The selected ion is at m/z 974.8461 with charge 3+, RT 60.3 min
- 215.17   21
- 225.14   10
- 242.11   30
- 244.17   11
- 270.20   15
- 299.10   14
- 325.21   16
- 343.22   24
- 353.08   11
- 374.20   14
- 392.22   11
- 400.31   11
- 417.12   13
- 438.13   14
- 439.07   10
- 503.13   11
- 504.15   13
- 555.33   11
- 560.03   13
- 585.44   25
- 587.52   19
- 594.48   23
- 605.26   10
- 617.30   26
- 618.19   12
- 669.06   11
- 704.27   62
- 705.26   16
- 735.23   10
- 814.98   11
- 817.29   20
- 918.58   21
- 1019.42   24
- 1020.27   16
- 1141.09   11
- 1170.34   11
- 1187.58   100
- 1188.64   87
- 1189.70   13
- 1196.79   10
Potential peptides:
1. LQTLYDVGLGYITLGQPATTLSGGEAQR	fairly high
Modified residues: none
Formula: C129H208N34O43
Monoisotopic mass: 2921.5135 Da
Matched intensity: 63%
Backbone bonds with an ion: 10 of 27
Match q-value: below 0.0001
Source protein: UvrABC system protein A (uvrA, O34863)
Precursor neutral mass: 2921.516 Da
Ion assignments:
- 215.17   21 ?
- 225.14   10 b2-NH3
- 242.11   30 b2
- 244.17   11 ?
- 270.20   15 ?
- 299.10   14 ?
- 325.21   16 b3-H2O
- 343.22   24 b3
- 353.08   11 ?
- 374.20   14 y3
- 392.22   11 ?
- 400.31   11 ?
- 417.12   13 ?
- 438.13   14 ?
- 439.07   10 ?
- 503.13   11 y4
- 504.15   13 ?
- 555.33   11 ?
- 560.03   13 ?
- 585.44   25 ?
- 587.52   19 ?
- 594.48   23 y12²⁺
- 605.26   10 ?
- 617.30   26 y6
- 618.19   12 y6+i
- 669.06   11 ?
- 704.27   62 y7
- 705.26   16 y7+i
- 735.23   10 ?
- 814.98   11 ?
- 817.29   20 y8
- 918.58   21 y9
- 1019.42   24 y10
- 1020.27   16 y10+i
- 1141.09   11 ?
- 1170.34   11 ?
- 1187.58   100 y12
- 1188.64   87 y12+i
- 1189.70   13 ?
- 1196.79   10 ?

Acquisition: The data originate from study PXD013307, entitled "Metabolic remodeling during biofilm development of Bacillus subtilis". Sample from Bacillus subtilis subsp. subtilis NCIB 3610 = ATCC 6051 = DSM 10. The protein sample was treated with trypsin for digestion. Ion dissociation was performed by HCD. Low-resolution MS/MS; allow 0.5 m/z on fragment masses.